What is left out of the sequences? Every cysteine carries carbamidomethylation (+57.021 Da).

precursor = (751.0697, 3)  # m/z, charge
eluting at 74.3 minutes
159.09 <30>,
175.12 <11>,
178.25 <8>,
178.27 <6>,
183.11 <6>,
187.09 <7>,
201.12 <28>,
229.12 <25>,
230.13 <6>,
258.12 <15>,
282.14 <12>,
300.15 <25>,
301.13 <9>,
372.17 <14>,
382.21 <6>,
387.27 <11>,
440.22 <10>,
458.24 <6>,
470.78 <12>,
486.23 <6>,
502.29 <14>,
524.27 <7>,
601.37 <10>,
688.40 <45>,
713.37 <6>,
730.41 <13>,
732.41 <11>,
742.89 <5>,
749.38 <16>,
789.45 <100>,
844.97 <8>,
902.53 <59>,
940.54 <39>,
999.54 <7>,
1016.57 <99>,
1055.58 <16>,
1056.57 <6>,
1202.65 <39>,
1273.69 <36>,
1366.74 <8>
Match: LAQSYPAGPPTLDPINDLQLK
Probability: 90%
PTMs: none
Matched intensity: 15%
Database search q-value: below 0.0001
Order not fixed by the main ion series: L1-Y5, P6-G8, P10-L12, P14-I15, N16-K21
Marked peaks: 382.21: b4-H2O | 470.78: y8 2+ | 713.37: b7-H2O | 730.41: y6 | 732.41: y13 2+ | 844.97: y16 2+ | 940.54: y8 | 1055.58: y9 | 1366.74: y12
Further peaks fit a co-eluting peptide: EVAWNLTSVDLVR [z=2] - 175.12: y1 | 229.12: b2 | 300.15: b3 | 387.27: y3 | 486.23: b4 | 601.37: y5 | 688.40: y6 | 789.45: y7 | 902.53: y8 | 1016.57: y9 | 1202.65: y10 | 1273.69: y11

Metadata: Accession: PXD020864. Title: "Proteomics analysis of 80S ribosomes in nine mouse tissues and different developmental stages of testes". The sample is from Mus musculus. The sample: material: kidney; time: adult; extract: 80S ribosome (monosome) proteins. The digest was prepared with trypsin. Setup: Orbitrap Fusion Lumos, HCD.